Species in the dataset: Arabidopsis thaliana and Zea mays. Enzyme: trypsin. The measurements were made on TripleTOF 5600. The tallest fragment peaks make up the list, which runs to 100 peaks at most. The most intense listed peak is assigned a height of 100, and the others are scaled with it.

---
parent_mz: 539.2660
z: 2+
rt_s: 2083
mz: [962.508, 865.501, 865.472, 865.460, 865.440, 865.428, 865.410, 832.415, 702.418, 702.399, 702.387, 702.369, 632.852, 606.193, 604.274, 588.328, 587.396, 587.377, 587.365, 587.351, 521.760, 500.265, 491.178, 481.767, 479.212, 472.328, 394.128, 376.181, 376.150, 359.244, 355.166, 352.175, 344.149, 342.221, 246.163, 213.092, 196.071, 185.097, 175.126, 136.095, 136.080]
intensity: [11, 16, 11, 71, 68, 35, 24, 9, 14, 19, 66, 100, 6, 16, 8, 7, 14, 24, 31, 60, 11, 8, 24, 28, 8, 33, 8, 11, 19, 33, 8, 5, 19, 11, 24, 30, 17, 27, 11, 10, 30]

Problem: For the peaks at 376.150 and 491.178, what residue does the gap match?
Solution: Difference 115.028, in line with aspartate (D) (residue mass 115.027).

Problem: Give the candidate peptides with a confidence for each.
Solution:
* DPYDDLIAR (0.99)

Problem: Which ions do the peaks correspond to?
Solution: y1+ = 175.126 | y2+ = 246.163 | y3+ = 359.244 | y4+ = 472.328 | y5+ = 587.351 | y6+ = 702.387 | y7+ = 865.440 | y8+ = 962.508 | y8++ = 481.767 | b2+ = 213.092 | b3+ = 376.150 | b4+ = 491.178 | b5+ = 606.193 | y3-NH3+ = 342.221 | a2+ = 185.097 | int. DDL = 344.149 | int. YDD = 394.128 | int. PYDDL = 604.274 | imm Y = 136.080

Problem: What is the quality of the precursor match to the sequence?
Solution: Calc. m/z 539.2642, error +3.3 ppm.

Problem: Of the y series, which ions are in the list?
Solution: y1, y2, y3, y4, y5, y6, y7 and y8.

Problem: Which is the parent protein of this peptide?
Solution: F1N21.17 (ZEAMMB73_Zm00001d033530, B6TWW8, Zea mays), residues 77 to 85; the same sequence is also encoded elsewhere (other genes: 1).